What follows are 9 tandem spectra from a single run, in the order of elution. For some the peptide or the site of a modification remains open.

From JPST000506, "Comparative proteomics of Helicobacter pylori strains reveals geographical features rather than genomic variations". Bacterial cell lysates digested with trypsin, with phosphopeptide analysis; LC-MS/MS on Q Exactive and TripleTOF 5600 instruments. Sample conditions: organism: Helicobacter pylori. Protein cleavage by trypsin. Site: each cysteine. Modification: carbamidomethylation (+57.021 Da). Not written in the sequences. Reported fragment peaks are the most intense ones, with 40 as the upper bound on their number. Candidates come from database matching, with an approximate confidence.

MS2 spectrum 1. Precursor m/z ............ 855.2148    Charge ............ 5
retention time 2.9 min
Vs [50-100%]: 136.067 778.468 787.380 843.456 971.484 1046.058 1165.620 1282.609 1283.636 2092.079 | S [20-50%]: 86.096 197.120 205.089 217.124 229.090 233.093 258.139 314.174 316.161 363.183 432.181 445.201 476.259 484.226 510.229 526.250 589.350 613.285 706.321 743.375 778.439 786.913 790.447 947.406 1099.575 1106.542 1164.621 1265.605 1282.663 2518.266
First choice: NNPYSPQGIETNYYLNQNAYNQIQTINQELGRNPFR, tentative
Peak identities:
786.913 → y13^2+
843.456 → y14^2+
1046.058 → y17^2+
2518.266 → y21
229.090 → b2
1099.575 → y9-NH3
86.096 → imm L/I

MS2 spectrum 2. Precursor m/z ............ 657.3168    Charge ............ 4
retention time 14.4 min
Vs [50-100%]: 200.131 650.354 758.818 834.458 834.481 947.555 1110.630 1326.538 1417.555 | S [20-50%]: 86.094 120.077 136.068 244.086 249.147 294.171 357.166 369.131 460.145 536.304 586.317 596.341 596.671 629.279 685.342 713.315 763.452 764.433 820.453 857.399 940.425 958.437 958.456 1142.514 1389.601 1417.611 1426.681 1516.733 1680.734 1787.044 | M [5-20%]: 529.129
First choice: HYRIDDGTPSDCVYLAINELFK, firm
Modifications: only the fixed ones
Molecular formula: C117H176N30O37S
From protein: 5'-nucleotidase SurE (surE, O25584)
Peak identities:
536.304 → y4
650.354 → y5
834.481 → y7
947.555 → y8
1110.630 → y9
685.342 → b5
857.399 → b7
958.437 → b8
1142.514 → b10
629.279 → b11^2+
1417.555 → b12
758.818 → b13^2+
596.341 → y10-H2O^2+
940.425 → b8-H2O
86.094 → imm L/I

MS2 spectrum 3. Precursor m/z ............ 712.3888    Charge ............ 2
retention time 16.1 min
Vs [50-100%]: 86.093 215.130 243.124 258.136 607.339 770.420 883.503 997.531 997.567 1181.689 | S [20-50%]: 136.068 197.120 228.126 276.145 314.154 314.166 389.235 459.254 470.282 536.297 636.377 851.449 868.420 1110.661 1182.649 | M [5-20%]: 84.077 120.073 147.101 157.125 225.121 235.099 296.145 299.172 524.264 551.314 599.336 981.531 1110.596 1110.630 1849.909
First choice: ELALNLYAFLEK, firm
Modifications: none
Molecular formula: C68H106N14O19
Peak identities:
389.235 → y3
607.339 → y5
770.420 → y6
883.503 → y7
997.531 → y8
1110.630 → y9
314.166 → b3
225.121 → b2-H2O
524.264 → b5-NH3
636.377 → b6-H2O
299.172 → ALN internal

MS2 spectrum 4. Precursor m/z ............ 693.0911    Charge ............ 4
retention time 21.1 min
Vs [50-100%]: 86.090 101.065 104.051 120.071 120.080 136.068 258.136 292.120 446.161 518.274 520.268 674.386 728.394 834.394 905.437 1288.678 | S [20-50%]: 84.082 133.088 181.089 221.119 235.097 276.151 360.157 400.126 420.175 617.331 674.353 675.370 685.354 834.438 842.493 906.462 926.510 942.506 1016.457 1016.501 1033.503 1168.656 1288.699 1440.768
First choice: YQQIADRITQALGFMQACGVEIEK, good
Modifications: only the fixed ones
Molecular formula: C120H193N33O38S2
Peak identities:
276.151 → y2
518.274 → y4
834.394 → y7
905.437 → y8
1033.503 → y9
1288.678 → b11
1016.457 → y9-NH3
1440.768 → b13-H2O
104.051 → imm M
120.080 → imm F

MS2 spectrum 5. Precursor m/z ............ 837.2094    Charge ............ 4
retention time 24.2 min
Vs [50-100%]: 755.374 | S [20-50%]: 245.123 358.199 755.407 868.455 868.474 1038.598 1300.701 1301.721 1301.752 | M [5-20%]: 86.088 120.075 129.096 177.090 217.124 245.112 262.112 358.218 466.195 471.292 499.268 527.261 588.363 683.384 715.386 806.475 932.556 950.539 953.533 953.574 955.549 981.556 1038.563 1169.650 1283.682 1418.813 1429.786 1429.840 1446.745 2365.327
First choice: NRANALDLIGFNFPFIIKPNSAGSSLGVSVVK, good
Modifications: none
Molecular formula: C153H245N41O43
From protein: D-alanine--D-alanine ligase (ddl, A0AB37V203)
Peak identities:
588.363 → y6
932.556 → y10
1301.721 → y14
1429.786 → y15
715.386 → y15^2+
950.539 → y19^2+
2365.327 → y23
527.261 → b5
755.374 → b7
868.455 → b8
981.556 → b9
1038.563 → b10
1446.745 → b13
1283.682 → y14-H2O
499.268 → a5
471.292 → PFII internal

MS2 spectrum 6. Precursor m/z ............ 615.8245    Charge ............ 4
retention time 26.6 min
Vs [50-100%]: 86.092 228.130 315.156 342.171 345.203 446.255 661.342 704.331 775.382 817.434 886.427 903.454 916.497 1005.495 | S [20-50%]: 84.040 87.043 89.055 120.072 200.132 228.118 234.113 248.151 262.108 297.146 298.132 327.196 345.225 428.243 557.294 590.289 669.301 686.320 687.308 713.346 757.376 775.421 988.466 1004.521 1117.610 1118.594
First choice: NLNFSQLVLNSLLTQNSQTPTK, good
Modifications: none
Molecular formula: C107H178N30O36
Peak identities:
345.203 → y3
446.255 → y4
661.342 → y6
775.382 → y7
903.454 → y8
228.130 → b2
342.171 → b3
704.331 → b6
916.497 → b8
327.196 → y3-H2O
428.243 → y4-H2O
557.294 → y5-NH3
757.376 → y7-H2O
886.427 → y8-NH3
686.320 → b6-H2O
687.308 → b6-NH3

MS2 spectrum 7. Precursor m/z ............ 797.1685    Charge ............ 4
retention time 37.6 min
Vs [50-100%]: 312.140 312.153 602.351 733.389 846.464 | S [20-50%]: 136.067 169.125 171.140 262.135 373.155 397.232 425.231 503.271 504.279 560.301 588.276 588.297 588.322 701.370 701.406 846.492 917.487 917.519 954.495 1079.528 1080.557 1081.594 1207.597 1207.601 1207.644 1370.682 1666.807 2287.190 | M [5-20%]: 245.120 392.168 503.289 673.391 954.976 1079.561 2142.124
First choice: VVPVDIYLPGCAPRPETLQYALMVLQDK, good
Modifications: only the fixed ones
Molecular formula: C145H233N35O41S2
From protein: NADH-quinone oxidoreductase subunit B (nuoB, O25851)
Peak identities:
262.135 → y2
503.289 → y4
602.351 → y5
733.389 → y6
846.464 → y7
917.519 → y8
1080.557 → y9
2287.190 → y20
312.153 → PVD internal

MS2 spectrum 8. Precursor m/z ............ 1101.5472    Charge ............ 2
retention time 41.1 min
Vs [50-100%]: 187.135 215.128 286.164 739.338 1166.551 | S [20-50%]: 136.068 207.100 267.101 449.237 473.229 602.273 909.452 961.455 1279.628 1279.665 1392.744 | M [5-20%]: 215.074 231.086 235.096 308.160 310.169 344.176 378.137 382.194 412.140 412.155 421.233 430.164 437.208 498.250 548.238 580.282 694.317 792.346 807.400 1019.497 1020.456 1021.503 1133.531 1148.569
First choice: TLAYMTELIEQGIHEYYK, tentative; else TLAYMTEIIEQGIHEYYK, tentative
Leucine and isoleucine cannot be told apart here.
Peak identities for the first candidate:
602.273 → y4
739.338 → y5
909.452 → y7
1166.551 → y9
1279.628 → y10
449.237 → b4
580.282 → b5
1019.497 → y8-H2O
792.346 → b7-H2O

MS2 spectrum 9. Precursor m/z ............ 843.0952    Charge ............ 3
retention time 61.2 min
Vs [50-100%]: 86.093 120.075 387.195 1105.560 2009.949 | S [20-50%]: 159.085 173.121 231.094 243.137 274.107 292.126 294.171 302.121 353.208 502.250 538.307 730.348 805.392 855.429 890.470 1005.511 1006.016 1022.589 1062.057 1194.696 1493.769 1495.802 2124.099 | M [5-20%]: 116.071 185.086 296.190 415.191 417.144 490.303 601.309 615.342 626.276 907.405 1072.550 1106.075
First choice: LGFSITEAVDGEDGLDKLEMLFK, tentative
Peak identities:
538.307 → y4
805.392 → y14^2+
2009.949 → y18
1105.560 → y20^2+
387.195 → b4-H2O
1072.550 → b11-H2O